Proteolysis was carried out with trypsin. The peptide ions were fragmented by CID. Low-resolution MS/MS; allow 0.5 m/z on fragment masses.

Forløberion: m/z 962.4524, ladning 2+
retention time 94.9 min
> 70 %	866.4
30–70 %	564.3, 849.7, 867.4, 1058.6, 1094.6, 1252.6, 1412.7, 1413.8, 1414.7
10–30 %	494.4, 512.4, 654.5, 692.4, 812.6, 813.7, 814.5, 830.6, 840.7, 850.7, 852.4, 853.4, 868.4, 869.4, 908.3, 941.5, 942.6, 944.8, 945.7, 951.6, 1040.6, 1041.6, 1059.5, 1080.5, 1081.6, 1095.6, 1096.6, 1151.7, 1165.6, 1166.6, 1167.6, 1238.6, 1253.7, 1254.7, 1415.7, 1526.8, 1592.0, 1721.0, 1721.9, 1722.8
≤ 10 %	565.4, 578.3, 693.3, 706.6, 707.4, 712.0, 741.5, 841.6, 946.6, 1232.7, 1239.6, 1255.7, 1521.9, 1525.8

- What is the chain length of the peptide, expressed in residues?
  17 residues long.

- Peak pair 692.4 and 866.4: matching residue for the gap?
  For a gap of 174.0, the match is cysteine (C) with propionamide, with residue mass 174.0.

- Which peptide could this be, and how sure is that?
  LLATLC(+57.02)SAEVC(+71.04)QC(+57.02)AEGK
Reliability: 0.90

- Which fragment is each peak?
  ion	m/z
y5	564.3
y6	692.4
y7	866.4
y9	1094.6
y10	1165.6
y11	1252.6
y12	1412.7
y13	1525.8
y15++	849.7
b5	512.4
b8	830.6
b10	1058.6
b11	1232.7
b14	1592.0
b5-H2O	494.4
b7-H2O	741.5
b8-H2O	812.6
b9-H2O	941.5
b10-H2O	1040.6
y5 isotope	565.4
y6 isotope	693.3
y7 isotope	867.4
b9-H2O isotope	942.6
b10-H2O isotope	1041.6
b10 isotope	1059.5
y9 isotope	1095.6
y10 isotope	1166.6
y11 isotope	1253.7
y12 isotope	1413.8

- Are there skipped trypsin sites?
  The peptide contains none.

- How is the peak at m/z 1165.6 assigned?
  m/z 1165.6 is identified as y10, representing the last 10 residues (AEVCQCAEGK), charge 1+.

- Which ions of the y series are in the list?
  y5, y6, y7, y9, y10, y11, y12, y13 and y15.